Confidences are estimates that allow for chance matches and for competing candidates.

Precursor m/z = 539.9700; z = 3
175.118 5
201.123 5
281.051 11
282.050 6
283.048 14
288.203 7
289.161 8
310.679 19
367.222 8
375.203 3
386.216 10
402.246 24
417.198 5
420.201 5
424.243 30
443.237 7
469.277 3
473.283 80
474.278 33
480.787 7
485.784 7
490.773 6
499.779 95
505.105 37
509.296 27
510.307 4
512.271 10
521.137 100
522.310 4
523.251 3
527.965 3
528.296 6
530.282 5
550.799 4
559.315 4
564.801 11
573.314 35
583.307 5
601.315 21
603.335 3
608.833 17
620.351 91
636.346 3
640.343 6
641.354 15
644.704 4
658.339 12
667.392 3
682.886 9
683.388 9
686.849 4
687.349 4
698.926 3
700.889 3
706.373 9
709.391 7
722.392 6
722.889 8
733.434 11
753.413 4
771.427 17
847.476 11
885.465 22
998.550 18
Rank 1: LSDTLAGINLFANIR, very high
PTMs: none
Formula: C72H120N20O22
Explained intensity: 46%
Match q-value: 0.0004
Neutral mass: 1616.888 Da
Order not shown by the fragments: L1-S2, D3-T4
Fragment ions:
175.12 y1
288.20 y2
402.25 y3
473.28 y4
620.35 y5
310.68 y5 2+
733.43 y6
367.22 y6 2+
847.48 y7
424.24 y7 2+
480.79 y8 2+
509.30 y9 2+
709.39 y13 2+
201.12 b2
417.20 b4
530.28 b5
601.32 b6
658.34 b7
771.43 b8
885.47 b9
998.55 b10
512.27 b5-H2O
583.31 b6-H2O
753.41 b8-H2O
375.20 int. NLF

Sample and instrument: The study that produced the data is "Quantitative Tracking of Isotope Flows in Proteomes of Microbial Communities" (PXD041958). Conditions of this sample: organism: acid mine drainage microbial community; material: biofilm; time: time point 0; setting: laboratory bioreactor, 40 °C, aerobic. Protein cleavage by trypsin. Precursors were fragmented using CID; instrument: LTQ Orbitrap Velos.